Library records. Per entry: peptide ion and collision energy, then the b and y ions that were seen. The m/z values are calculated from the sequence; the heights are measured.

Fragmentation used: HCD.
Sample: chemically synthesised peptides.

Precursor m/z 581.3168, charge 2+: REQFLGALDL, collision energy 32
132.10   21 y1
247.13   42 y2
286.15   2 b2
337.68   5 b5 2+
360.21   4 y3
366.20   8 b6 2+
401.71   3 b7 2+
414.21   6 b3
561.28   18 b4
601.36   1 y6
674.36   29 b5
731.38   52 b6
802.42   100 b7
915.50   45 b8
1030.53   43 b9

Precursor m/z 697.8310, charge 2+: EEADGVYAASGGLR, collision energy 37
175.12   15 y1
259.09   19 b2
288.20   1 y2
330.13   3 b3
345.22   2 y3
402.25   8 y4
489.28   17 y5
502.18   2 b5
560.32   29 y6
631.35   45 y7
794.42   100 y8
893.48   9 y9
950.51   28 y10
1065.53   15 y11
1136.57   14 y12

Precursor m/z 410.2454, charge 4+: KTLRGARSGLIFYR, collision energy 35
175.12   12 y1
243.13   1 y3 2+
338.18   10 y2
432.58   1 y11 3+
464.28   2 b9 2+
470.28   11 y12 3+
485.25   24 y3
503.96   100 y13 3+
520.82   3 b10 2+
570.32   6 y10 2+
598.33   6 y4

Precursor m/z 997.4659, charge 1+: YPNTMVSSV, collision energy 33
261.12   51 b2
292.15   8 y3
375.17   44 b3
476.21   100 b4
607.25   61 b5
706.32   34 b6
793.35   10 b7
834.40   14 y8

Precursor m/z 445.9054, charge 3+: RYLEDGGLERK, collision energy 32
147.11   4 y1
152.11   7 y2 2+
216.63   1 y3 2+
273.17   15 y4 2+
281.65   4 b4 2+
301.68   25 y5 2+
303.21   18 y2
320.17   35 b2
330.20   61 y6 2+
339.17   6 b5 2+
367.68   2 b6 2+
387.71   12 y7 2+
432.26   66 y3
433.26   100 b3
452.23   2 y8 2+
545.34   29 y4
562.30   62 b4
590.30   2 y10 2+
595.30   8 b10 2+
602.36   35 y5
659.38   44 y6
677.33   53 b5
734.35   10 b6
774.41   28 y7
791.37   32 b7
903.45   5 y8
904.45   3 b8
1033.49   3 b9

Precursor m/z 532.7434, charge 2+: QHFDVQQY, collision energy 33
182.08   86 y1
264.61   4 b4 2+
266.12   31 b2
310.14   20 y2
314.15   7 b5 2+
378.18   12 b6 2+
413.19   22 b3
528.22   55 b4
627.29   100 b5
755.35   45 b6
883.41   8 b7

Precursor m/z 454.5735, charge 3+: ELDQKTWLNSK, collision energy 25
147.11   6 y1
231.14   4 y4 2+
234.14   11 y2
243.13   4 b2
324.18   4 y5 2+
348.19   34 y3
374.70   2 y6 2+
438.75   31 y7 2+
461.27   57 y4
502.78   21 y8 2+
560.29   100 y9 2+
616.84   8 y10 2+
647.35   27 y5
748.40   19 y6
876.49   6 y7

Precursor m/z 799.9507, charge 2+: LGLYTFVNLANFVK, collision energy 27
147.11   13 y1
171.11   8 b2
246.18   9 y2
284.20   44 b3
393.25   10 y3
447.26   8 b4
507.29   14 y4
548.31   10 b5
578.33   21 y5
658.36   15 y11 2+
691.41   13 y6
695.38   10 b6
743.41   3 y13 2+
805.46   58 y7
904.53   79 y8
1051.59   89 y9
1152.64   100 y10
1315.70   45 y11
1485.81   3 y13

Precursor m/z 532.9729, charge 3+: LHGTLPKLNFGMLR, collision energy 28
175.12   4 y1
251.15   48 b2
288.20   1 y2
308.17   4 b3
374.23   4 b7 2+
409.22   4 b4
419.24   1 y3
425.73   1 y7 2+
430.77   3 b8 2+
476.26   13 y4
487.79   1 b9 2+
489.78   2 y8 2+
522.30   11 b5
538.31   37 y9 2+
594.85   5 y10 2+
619.36   2 b6
623.33   14 y5
645.37   6 y11 2+
673.88   100 y12 2+
737.38   20 y6
742.41   5 y13 2+
747.45   2 b7
850.46   11 y7
978.56   2 y8
1075.61   7 y9

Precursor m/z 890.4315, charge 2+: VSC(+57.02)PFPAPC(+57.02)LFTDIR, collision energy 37
175.12   11 y1
187.11   2 b2
288.20   81 y2
347.14   6 b3
403.23   4 y3
444.19   2 b4
504.28   3 y4
511.26   21 y8 2+
546.78   2 y9 2+
591.26   1 b5
595.31   4 y10 2+
651.35   9 y5
668.84   2 y11 2+
764.43   9 y6
924.46   8 y7
1021.51   53 y8
1092.55   12 y9
1189.60   100 y10
1336.67   7 y11
1433.72   23 y12

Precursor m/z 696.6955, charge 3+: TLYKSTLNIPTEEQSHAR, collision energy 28
175.12   6 y1
215.14   15 b2
246.16   2 y2
378.20   2 b3
383.21   4 y3
461.26   10 b8 2+
470.25   4 y4
479.22   2 y8 2+
517.80   4 b9 2+
527.75   92 y9 2+
584.29   6 y10 2+
593.33   4 b5
598.31   6 y5
727.35   15 y6
791.89   4 y14 2+
807.46   10 b7
855.94   8 y15 2+
856.39   17 y7
921.50   38 b8
921.97   10 b16 2+
937.47   15 y16 2+
957.44   19 y8
1034.59   19 b9
1054.49   100 y9